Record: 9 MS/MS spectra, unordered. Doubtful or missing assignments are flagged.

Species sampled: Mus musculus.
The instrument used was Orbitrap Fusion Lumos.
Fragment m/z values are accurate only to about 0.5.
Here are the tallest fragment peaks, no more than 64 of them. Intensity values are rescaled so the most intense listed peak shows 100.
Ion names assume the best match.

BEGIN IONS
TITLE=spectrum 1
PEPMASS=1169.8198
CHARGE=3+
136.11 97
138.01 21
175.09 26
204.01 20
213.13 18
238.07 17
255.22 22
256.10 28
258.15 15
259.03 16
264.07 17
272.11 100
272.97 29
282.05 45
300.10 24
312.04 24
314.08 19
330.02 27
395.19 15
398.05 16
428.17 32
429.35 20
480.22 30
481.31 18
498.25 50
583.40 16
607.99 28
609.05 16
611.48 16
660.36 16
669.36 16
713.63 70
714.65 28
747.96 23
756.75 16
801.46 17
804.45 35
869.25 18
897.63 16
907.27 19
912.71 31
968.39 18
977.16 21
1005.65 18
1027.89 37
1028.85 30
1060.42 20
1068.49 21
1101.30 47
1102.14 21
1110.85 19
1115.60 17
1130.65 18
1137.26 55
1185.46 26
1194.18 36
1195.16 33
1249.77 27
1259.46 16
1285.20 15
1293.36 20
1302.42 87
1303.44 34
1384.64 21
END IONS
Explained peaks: 272.11 (y(2)); 1302.42 (y(23)-H3PO4^2+); 713.63 (y(12)^2+); 1137.26 (prec-H3PO4^3+); 1101.30 (y(19)-H3PO4^2+); 1194.18 (y(21)-H3PO4^2+); 804.45 (y(14)-H3PO4^2+); 912.71 (y(16)-H3PO4^2+); 1185.46 (y(20)^2+); 175.09 (y(1)); 300.10 (b(3)-H3PO4); 747.96 (y(13)-H3PO4^2+); 977.16 (y(17)-H3PO4^2+); 869.25 (y(15)-H3PO4^2+); 801.46 (y(7)); 398.05 (b(3))
Top hit: ST(ph)EES(ph)LSEDAFTESELS(ph)PIREELLSSEPR
Confidence: very low
Close rivals: S(ph)TEES(ph)LSEDAFTESELS(ph)PIREELLSSEPR - very low; ST(ph)EESLS(ph)EDAFTESELS(ph)PIREELLSSEPR - very low; S(ph)TEESLS(ph)EDAFTESELS(ph)PIREELLSSEPR - very low
Measured neutral mass: 3506.438 Da

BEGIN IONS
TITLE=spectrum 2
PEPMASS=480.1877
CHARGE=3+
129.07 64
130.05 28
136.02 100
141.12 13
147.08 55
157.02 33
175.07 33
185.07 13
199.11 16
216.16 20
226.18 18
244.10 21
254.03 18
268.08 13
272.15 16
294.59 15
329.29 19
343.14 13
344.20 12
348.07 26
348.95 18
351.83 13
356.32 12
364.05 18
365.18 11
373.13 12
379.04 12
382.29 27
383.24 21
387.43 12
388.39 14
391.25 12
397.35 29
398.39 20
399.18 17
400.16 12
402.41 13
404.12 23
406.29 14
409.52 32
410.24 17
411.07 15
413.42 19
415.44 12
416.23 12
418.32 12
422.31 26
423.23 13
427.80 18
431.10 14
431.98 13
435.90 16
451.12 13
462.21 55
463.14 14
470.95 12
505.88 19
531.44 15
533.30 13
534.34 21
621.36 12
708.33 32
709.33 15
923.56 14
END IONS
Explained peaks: 136.02 (imm(Y)); 129.07 (y(1)-H2O); 147.08 (y(1)); 462.21 (y(8)^2+); 175.07 (b(2)); 157.02 (b(2)-H2O); 708.33 (y(6)); 409.52 (b(8)^2+); 397.35 (y(3)); 404.12 (b(9)-H3PO4^2+); 244.10 (b(3)-H3PO4); 534.34 (y(4)); 505.88 (y(9)^2+); 199.11 (y(3)^2+); 709.33 (y(6) isotope); 621.36 (y(5))
Top hit: SSS(ph)SSSQSSHSYK
Confidence: very low
Close rivals: SS(ph)SSSSQSSHSYK - very low; S(ph)SSSSSQSSHSYK - very low; SSSS(ph)SSQSSHSYK - very low
Measured neutral mass: 1437.541 Da

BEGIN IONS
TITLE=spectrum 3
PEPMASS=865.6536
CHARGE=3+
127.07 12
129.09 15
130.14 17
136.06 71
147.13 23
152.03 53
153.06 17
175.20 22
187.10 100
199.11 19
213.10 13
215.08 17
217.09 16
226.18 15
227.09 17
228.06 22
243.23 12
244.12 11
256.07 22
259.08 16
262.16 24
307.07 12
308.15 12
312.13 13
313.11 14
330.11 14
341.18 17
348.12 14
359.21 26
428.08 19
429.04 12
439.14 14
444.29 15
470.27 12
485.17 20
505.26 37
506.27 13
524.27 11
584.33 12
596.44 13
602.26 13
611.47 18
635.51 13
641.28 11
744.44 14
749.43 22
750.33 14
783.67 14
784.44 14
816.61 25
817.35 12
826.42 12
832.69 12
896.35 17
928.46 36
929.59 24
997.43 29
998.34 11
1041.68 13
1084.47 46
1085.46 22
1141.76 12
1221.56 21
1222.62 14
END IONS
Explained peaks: no ion series assigned
Top hit: no peptide assigned
Measured neutral mass: 2593.939 Da

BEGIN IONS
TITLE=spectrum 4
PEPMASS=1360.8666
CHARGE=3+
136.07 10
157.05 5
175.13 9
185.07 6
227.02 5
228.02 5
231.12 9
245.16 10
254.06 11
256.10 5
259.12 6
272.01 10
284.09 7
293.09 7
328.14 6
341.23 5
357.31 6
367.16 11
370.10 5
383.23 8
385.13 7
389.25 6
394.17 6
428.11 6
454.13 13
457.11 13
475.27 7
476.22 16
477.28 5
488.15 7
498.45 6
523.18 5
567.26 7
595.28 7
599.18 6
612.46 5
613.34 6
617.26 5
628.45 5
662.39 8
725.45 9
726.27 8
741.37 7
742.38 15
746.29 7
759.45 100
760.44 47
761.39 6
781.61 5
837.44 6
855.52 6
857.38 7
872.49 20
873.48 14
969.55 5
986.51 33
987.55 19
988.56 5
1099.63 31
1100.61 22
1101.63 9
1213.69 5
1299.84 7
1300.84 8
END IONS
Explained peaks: no ion series assigned
Top hit: unknown
Measured neutral mass: 4079.578 Da

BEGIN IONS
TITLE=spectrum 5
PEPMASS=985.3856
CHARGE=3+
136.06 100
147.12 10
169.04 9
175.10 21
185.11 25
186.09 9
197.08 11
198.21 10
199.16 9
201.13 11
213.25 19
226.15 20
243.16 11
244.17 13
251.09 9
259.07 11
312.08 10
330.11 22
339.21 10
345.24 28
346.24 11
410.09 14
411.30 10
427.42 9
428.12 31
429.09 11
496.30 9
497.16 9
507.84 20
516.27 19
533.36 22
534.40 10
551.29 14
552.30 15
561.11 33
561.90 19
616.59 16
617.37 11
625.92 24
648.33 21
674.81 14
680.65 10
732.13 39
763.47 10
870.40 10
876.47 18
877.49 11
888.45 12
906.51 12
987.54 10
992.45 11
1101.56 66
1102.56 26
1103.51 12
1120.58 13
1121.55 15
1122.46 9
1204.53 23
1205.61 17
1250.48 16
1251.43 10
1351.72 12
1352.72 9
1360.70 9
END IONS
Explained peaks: 1101.56 (y(10)); 561.11 (b(10)-H3PO4^2+); 345.24 (y(3)); 1102.56 (y(10) isotope); 625.92 (b(11)-H3PO4^2+); 1204.53 (y(11)); 533.36 (y(5)); 648.33 (y(6)); 175.10 (y(1)); 516.27 (y(5)-NH3); 876.47 (y(8)); 1205.61 (y(11) isotope); 1250.48 (b(11)-H3PO4); 551.29 (y(10)^2+); 674.81 (b(11)^2+); 1351.72 (y(12)); 877.49 (y(8) isotope); 1251.43 (b(11)-H3PO4 isotope); 534.40 (y(5) isotope); 763.47 (y(7)); 1352.72 (y(12) isotope)
Top hit: ATDSHS(ph)DS(ph)EEELAAFCPQLDDSTVAR
Confidence: very low
Close rivals: AT(ph)DS(ph)HSDSEEELAAFCPQLDDSTVAR - very low; AT(ph)DSHS(ph)DSEEELAAFCPQLDDSTVAR - very low; ATDS(ph)HS(ph)DSEEELAAFCPQLDDSTVAR - very low
Measured neutral mass: 2953.135 Da

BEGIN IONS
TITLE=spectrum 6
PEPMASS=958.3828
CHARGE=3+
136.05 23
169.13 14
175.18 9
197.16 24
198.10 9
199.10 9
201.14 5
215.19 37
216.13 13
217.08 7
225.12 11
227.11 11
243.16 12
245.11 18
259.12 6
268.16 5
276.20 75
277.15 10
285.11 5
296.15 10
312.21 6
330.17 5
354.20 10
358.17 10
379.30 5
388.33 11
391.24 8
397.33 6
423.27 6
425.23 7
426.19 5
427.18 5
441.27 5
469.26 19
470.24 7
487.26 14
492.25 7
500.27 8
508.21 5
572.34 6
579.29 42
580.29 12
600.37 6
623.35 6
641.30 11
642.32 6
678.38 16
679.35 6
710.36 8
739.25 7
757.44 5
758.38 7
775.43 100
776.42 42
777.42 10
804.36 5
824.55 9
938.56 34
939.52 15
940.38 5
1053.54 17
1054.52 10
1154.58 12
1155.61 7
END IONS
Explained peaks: 775.43 (y(7)); 276.20 (y(2)); 776.42 (y(7) isotope); 579.29 (y(5)); 215.19 (a(2)); 938.56 (y(8)); 136.05 (imm(Y)); 469.26 (b(4)-H2O); 1053.54 (y(9)); 678.38 (y(6)); 939.52 (y(8) isotope); 487.26 (b(4)); 1154.58 (y(10)); 580.29 (y(5) isotope); 243.16 (b(2)); 388.33 (y(7)^2+); 225.12 (b(2)-H2O); 1054.52 (y(9) isotope); 354.20 (b(3)-H2O); 175.18 (y(1)); 391.24 (y(3)); 758.38 (y(7)-NH3); 492.25 (y(4)); 1155.61 (y(10) isotope); 470.24 (b(4)-H2O isotope); 679.35 (y(6) isotope); 259.12 (y(2)-NH3); 600.37 (b(5)); 572.34 (a(5)); 757.44 (y(7)-H2O)
Top hit: EIEDLS(ph)QSQS(ph)PESETDYPVSTDTR
Confidence: low
Close rivals: EIEDLSQS(ph)QS(ph)PESETDYPVSTDTR - very low; EIEDLSQSQS(ph)PES(ph)ETDYPVSTDTR - very low; EIEDLS(ph)QS(ph)QSPESETDYPVSTDTR - very low
Measured neutral mass: 2872.127 Da

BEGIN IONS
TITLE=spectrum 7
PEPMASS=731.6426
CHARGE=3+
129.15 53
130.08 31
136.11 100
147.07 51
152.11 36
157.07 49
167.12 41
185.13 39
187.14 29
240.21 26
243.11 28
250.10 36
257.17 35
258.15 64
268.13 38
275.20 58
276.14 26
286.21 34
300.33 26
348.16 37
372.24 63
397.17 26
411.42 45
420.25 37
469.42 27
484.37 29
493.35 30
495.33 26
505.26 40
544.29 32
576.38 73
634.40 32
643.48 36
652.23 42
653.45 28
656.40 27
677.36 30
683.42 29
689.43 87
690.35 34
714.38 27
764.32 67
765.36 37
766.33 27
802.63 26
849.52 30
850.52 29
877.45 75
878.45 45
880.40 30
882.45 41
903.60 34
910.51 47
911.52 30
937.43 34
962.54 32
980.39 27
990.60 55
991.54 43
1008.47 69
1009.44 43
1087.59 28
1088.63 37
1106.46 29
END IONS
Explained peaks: 689.43 (y(6)); 576.38 (y(5)); 1008.47 (b(9)-H3PO4); 275.20 (y(2)); 990.60 (y(9)); 129.15 (y(1)-H2O); 147.07 (y(1)); 991.54 (y(9) isotope); 1009.44 (b(9)-H3PO4 isotope); 505.26 (y(4)); 257.17 (y(2)-H2O); 690.35 (y(6) isotope); 903.60 (y(8)); 937.43 (b(8)-H3PO4); 544.29 (y(10)^2+); 880.40 (b(7)-H3PO4); 849.52 (y(16)-H3PO4^2+); 1106.46 (b(9)); 1087.59 (y(10)); 469.42 (b(8)-H3PO4^2+); 802.63 (y(7))
Top hit: ST(ph)ERS(ph)QEGAPSTLLADDQK
Confidence: low
Close rivals: S(ph)TERS(ph)QEGAPSTLLADDQK - low; S(ph)T(ph)ERSQEGAPSTLLADDQK - very low
Measured neutral mass: 2191.906 Da

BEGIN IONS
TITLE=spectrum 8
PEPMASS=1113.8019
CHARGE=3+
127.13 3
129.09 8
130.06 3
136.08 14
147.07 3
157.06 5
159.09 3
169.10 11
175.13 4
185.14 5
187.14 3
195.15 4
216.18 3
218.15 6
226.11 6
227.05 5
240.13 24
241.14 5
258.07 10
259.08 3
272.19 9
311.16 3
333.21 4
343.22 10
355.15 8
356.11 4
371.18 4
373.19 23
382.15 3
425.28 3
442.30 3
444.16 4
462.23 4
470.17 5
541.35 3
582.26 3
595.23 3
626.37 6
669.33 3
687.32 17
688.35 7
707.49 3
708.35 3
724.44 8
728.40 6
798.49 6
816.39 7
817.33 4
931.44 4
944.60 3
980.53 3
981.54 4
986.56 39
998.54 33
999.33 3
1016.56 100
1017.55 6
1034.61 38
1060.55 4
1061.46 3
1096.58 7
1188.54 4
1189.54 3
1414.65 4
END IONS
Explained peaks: no ion series assigned
Top hit: unidentified
Measured neutral mass: 3338.384 Da

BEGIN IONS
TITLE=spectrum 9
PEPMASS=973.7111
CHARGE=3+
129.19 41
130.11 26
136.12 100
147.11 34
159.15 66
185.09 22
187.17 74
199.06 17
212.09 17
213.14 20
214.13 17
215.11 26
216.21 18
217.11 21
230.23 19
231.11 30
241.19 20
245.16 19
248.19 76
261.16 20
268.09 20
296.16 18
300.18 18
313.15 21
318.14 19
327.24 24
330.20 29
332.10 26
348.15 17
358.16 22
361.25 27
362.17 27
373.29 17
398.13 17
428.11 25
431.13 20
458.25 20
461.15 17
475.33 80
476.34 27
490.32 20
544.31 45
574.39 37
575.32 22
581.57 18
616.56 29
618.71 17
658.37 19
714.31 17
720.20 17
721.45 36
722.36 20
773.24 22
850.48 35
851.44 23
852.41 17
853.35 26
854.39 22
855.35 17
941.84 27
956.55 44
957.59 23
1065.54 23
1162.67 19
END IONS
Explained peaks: 475.33 (y(4)); 248.19 (y(2)); 187.17 (a(2)); 129.19 (y(1)-H2O); 574.39 (y(5)); 721.45 (y(6)); 850.48 (y(7)); 147.11 (y(1)); 231.11 (y(2)-NH3); 361.25 (y(3)); 476.34 (y(4) isotope); 215.11 (b(2)); 851.44 (y(7) isotope); 1065.54 (y(9)); 773.24 (b(6)); 722.36 (y(6) isotope); 431.13 (b(4)-H3PO4); 458.25 (y(4)-NH3); 1162.67 (y(10))
Top hit: DVM(ox)S(ph)DETNNEETES(ph)PSQEFVNITK
Confidence: low
Close rivals: DVM(ox)SDETNNEET(ph)ES(ph)PSQEFVNITK - very low; DVM(ox)SDET(ph)NNEETES(ph)PSQEFVNITK - very low; DVM(ox)S(ph)DETNNEET(ph)ESPSQEFVNITK - very low
Measured neutral mass: 2918.111 Da